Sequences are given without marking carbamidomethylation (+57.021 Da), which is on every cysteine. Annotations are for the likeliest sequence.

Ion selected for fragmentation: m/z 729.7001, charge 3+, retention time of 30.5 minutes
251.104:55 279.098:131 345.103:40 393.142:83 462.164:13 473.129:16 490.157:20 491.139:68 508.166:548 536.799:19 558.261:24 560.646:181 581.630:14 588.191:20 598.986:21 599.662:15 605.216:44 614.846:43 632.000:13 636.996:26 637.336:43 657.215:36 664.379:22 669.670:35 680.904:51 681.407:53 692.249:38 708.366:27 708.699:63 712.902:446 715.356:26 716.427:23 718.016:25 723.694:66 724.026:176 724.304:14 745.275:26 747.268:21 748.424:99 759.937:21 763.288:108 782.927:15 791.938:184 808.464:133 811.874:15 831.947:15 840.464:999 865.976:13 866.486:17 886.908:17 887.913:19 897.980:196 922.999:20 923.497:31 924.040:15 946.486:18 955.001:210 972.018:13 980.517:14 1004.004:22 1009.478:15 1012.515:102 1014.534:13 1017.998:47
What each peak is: 840.464 y(15)++, 508.166 b(4), 712.902 y(12)++, 955.001 y(17)++, 897.980 y(16)++, 791.938 y(14)++, 724.026 precursor-NH3+++, 279.098 b(2), 763.288 b(7), 1012.515 y(18)++, 748.424 y(13)++, 393.142 b(3), 491.139 b(4)-NH3, 723.694 precursor-H2O+++, 251.104 a(2), 605.216 b(5), 614.846 y(10)++, 345.103 int(DND), 692.249 b(6), 708.366 int(PVRPEQ[+0.9840]), 745.275 b(7)-H2O, 558.261 b(10)++, 664.379 y(11)++, 1004.004 y(18)-NH3++, 598.986 y(16)+++, 588.191 b(5)-NH3, 490.157 b(4)-H2O, 536.799 y(9)++, 946.486 y(17)-NH3++, 831.947 y(15)-NH3++, 782.927 y(14)-H2O++, 811.874 b(15)-H2O++
Likeliest peptide: YDNDPSAPVRPEQ[+0.9840]GLLKMR (90%)
Mods: deamidation on Q13
Molecular formula: C94H151N27O31S
Calculated monoisotopic mass: 2186.0790 Da
Precursor error: -0.2 ppm
Cleavages seen: 10 of 18
Measured neutral mass: 2186.078 Da

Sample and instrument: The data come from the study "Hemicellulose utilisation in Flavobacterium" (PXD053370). Organism: Flavobacterium sp. F52. Experimental condition: material: whole cells; medium: minimal A medium with glucose. Protease for the digest: trypsin. The peptides were measured on Orbitrap Fusion.